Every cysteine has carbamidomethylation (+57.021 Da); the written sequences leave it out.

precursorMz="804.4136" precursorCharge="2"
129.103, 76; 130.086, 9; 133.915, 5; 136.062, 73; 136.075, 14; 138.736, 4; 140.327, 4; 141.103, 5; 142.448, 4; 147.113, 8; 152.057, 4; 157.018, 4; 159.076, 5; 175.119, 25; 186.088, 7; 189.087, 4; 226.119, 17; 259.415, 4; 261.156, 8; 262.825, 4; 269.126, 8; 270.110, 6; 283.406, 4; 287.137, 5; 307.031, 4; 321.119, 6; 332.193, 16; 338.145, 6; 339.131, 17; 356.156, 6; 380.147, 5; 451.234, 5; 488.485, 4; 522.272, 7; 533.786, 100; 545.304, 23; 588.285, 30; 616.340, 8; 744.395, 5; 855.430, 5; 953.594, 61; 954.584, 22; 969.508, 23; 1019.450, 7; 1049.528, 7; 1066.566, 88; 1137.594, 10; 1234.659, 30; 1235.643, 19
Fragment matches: 159.076 = internal GT, 175.119 = y1, 186.088 = b2, 189.087 = internal TS, 226.119 = internal PQ, 269.126 = b3-H2O, 270.110 = b3-NH3, 287.137 = b3, 356.156 = b4-H2O, 533.786 = y10++, 545.304 = y5, 616.340 = y6, 744.395 = y7, 855.430 = y8-NH3, 969.508 = y9, 1049.528 = y10-NH3, 1066.566 = y10, 1137.594 = y11, 1234.659 = y12
Potential peptides:
* QGTSPAPPQQAPTTAR | 99%
Mods: none; Precursor error: +3.9 ppm; Taxon: Neurospora crassa

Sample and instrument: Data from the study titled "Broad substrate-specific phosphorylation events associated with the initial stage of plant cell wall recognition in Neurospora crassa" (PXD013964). The analysed material came from Neurospora crassa. Recorded for this sample: strain: FGSC 2489; genotype: wild type; medium: Vogel's salts, pre-grown on 2% sucrose; treatment: D-xylose; dose: 2 mM; time: 2 minute. Digestion was done with trypsin. The mass spectrometer used for acquisition was Q Exactive.